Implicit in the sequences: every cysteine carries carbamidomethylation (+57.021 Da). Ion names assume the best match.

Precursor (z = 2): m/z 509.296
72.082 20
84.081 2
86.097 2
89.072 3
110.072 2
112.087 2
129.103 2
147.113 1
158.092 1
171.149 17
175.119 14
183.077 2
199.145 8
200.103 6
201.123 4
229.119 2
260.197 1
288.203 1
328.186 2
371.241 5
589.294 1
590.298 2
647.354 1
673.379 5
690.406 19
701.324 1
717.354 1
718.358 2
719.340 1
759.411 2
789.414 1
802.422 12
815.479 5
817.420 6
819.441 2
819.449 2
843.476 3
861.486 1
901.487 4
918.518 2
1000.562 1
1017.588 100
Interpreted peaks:
ion	m/z
y1	175.12
y3	371.24
y5	690.41
y6	819.45
y7	918.52
b2	199.15
b3	328.19
b5	647.35
b7	843.48
y1-17	158.09
y5-17	673.38
y6-17	802.42
y7-17	901.49
a2	171.15
a7	815.48
p	1017.59
int. VE-28	201.12
int. VE	229.12
V immonium	72.08
R-17 immonium	112.09
Leading candidate: VVEYRPVR - 0.99
Chemical formula: C46H76N14O12 | Matched intensity: 84% | Backbone bonds with an ion: 5 of 7 | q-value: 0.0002 | From protein: Vitamin B12-dependent ribonucleotide reductase (nrdJ, A0ABY3YX39) | Position in protein: 726-733 | Organism: Streptomyces rimosus | Observed mass: 1016.577 Da | Order not shown by the fragments: Y4-R5, P6-V7

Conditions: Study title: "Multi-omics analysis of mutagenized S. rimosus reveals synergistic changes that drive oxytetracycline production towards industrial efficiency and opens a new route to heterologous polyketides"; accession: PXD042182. Sample species: Streptomyces rimosus subsp. rimosus. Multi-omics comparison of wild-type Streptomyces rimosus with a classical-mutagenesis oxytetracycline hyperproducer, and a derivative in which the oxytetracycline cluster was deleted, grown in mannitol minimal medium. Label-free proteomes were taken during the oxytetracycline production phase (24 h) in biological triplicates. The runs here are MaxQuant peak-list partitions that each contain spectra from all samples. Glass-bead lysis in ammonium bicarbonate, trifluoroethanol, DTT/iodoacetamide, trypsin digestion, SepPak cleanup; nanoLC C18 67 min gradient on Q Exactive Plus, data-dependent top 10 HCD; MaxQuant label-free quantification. Sample details: material: cells. Proteins were proteolysed with trypsin. Processing: isotope clusters collapsed and converted to charge 1; other peaks left as measured.